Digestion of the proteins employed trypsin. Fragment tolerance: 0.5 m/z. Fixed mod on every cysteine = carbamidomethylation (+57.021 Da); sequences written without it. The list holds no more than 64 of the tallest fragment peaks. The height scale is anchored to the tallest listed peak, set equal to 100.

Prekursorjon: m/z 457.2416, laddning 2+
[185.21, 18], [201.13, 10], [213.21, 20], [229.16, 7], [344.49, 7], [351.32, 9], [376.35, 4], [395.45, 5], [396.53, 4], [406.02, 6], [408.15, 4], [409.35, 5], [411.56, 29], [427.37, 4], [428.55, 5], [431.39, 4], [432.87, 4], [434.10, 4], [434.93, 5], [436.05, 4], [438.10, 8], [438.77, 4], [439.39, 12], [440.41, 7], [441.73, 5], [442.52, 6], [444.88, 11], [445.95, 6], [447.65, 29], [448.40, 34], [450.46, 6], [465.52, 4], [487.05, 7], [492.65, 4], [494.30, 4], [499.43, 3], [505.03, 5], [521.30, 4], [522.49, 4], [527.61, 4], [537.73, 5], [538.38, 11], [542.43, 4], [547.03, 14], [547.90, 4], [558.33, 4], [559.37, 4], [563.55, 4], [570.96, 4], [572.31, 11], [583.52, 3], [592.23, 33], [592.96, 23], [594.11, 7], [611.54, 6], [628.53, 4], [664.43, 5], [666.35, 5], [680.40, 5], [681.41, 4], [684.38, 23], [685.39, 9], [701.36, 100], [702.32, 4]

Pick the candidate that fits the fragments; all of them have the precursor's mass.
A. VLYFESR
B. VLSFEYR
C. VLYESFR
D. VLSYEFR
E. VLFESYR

Answer: C, VLYESFR.

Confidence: 0.95
Labelled peaks:
- y5, 701.36
- precursor-H2O 2+, 448.40
- b5, 592.23
- y5-NH3, 684.38
- b2, 213.21
- a2, 185.21
- y4, 538.38
- y5-NH3 13C, 685.39
- y5 2+, 351.32
- y3, 409.35
- y4-NH3, 521.30
- b3, 376.35
- y5 13C, 702.32